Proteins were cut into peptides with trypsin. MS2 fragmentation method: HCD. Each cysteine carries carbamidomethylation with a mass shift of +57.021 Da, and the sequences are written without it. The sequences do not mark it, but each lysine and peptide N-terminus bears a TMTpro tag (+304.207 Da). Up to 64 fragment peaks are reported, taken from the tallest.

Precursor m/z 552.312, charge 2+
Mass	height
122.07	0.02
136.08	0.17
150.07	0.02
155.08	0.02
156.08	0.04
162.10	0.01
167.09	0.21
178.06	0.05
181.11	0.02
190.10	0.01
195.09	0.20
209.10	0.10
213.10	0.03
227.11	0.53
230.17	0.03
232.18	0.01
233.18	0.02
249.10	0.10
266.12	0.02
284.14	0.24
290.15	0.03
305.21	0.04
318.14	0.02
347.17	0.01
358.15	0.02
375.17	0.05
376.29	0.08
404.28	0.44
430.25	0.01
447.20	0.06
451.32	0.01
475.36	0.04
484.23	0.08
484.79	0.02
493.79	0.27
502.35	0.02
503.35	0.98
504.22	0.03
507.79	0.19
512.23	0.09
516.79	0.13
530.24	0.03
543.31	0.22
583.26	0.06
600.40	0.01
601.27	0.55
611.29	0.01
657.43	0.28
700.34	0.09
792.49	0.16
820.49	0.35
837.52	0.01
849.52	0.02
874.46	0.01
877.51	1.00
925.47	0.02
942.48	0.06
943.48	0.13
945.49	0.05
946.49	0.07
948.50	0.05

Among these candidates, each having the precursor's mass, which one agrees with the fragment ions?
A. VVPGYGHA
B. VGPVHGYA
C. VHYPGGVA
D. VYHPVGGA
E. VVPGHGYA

VVPGYGHA, choice A. Matched b and y ions: 13 for A, 5 for B, 3 for C, 3 for D and 9 for E.

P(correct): 99%
Fragment assignments: 877.51 b6, 503.35 b2, 601.27 y6, 227.11 y2, 404.28 b1, 820.49 b5, 657.43 b4, 284.14 y3, 543.31 prec-H2O(2+), 167.09 internal GH-CO, 195.09 internal GH, 507.79 b7(2+), 136.08 immonium Y, 792.49 a5, 209.10 y2-H2O, 700.34 y7, 512.23 internal PGYGH, 376.29 a1, 447.20 y4, 375.17 internal PGYG, 305.21 intact tag, 475.36 a2, 504.22 y5, 266.12 y3-H2O, 849.52 a6, 155.08 internal PG, 318.14 internal PGY, 358.15 internal YGH, 600.40 b3